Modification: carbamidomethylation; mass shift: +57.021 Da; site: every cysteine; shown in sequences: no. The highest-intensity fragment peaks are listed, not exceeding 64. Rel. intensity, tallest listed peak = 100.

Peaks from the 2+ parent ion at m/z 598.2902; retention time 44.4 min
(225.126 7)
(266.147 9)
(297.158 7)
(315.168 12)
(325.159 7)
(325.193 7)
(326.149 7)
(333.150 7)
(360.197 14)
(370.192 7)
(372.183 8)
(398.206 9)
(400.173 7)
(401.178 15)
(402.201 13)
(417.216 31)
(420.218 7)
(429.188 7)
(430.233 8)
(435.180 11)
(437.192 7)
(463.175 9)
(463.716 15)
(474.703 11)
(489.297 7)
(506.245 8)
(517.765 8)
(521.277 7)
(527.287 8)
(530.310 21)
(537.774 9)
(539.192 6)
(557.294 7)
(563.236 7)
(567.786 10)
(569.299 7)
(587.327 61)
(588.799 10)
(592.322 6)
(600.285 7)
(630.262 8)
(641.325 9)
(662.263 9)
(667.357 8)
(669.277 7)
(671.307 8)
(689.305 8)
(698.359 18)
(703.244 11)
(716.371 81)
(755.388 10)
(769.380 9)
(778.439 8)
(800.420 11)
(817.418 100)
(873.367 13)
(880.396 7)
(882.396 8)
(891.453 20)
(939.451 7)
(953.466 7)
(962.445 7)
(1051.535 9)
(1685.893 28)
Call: GSSFTEGIGQGR
How sure: 99%
Competing matches: -
Mods: none
Calculated monoisotopic mass: 1194.5629 Da
Mass error: +2.5 ppm
Bond coverage: 7 of 11
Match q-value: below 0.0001
Organism: Schizosaccharomyces pombe
Observed mass: 1194.566 Da
Fragment matches: 817.418 y8 | 716.371 y7 | 587.327 y6 | 417.216 y4 | 530.310 y5 | 698.359 y7-H2O | 360.197 y3 | 1051.535 y10

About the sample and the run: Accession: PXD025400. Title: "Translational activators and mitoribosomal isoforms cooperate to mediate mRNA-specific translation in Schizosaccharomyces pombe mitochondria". The sample analysed here came from Schizosaccharomyces pombe 927. Sample conditions: material: mitochondria; extract: anti-cMyc immunoprecipitate. Proteins were subjected to digestion with trypsin. Note that the instrument was timsTOF Pro.